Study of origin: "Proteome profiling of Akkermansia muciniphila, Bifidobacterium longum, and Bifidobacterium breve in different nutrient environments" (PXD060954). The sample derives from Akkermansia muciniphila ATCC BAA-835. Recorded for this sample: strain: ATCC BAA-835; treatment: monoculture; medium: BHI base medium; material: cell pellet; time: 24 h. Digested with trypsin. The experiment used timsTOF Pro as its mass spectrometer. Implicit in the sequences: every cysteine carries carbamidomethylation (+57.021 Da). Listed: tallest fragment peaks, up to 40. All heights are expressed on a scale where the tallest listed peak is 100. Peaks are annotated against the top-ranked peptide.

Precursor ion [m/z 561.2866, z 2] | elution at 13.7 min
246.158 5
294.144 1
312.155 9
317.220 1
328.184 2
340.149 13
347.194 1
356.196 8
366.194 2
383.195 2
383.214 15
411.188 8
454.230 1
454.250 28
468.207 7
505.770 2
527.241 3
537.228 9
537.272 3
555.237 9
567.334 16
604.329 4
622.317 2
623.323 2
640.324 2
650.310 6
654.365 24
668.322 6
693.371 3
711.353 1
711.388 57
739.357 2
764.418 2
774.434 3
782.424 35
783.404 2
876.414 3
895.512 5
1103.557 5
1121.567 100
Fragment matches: 246.16 [y2] | 383.21 [y3] | 454.25 [y4] | 567.33 [y5] | 654.37 [y6] | 711.39 [y7] | 356.20 [y7 2+] | 782.42 [y8] | 895.51 [y9] | 505.77 [y10 2+] | 340.15 [b3] | 411.19 [b4] | 468.21 [b5] | 555.24 [b6] | 668.32 [b7] | 739.36 [b8] | 876.41 [b9] | 693.37 [y7-H2O] | 347.19 [y7-H2O 2+] | 764.42 [y8-H2O] | 537.23 [b6-H2O] | 650.31 [b7-H2O] | 312.16 [a3] | 527.24 [a6] | 640.32 [a7] | 1121.57 [prec]
Peptide call: [-17.0265]-QDIAGSIAHAR (confidence 99%)
PTMs: cyclisation to pyroglutamate on the N-terminus
Chemical formula: C47H76N16O16
Calculated monoisotopic mass: 1120.5625 Da
Precursor error: -3.5 ppm
Explained intensity: 92%
Protein match: Argininosuccinate lyase (argH, B2UQD9)
Location: 33-43
Taxon: Akkermansia muciniphila
Measured neutral mass: 1120.559 Da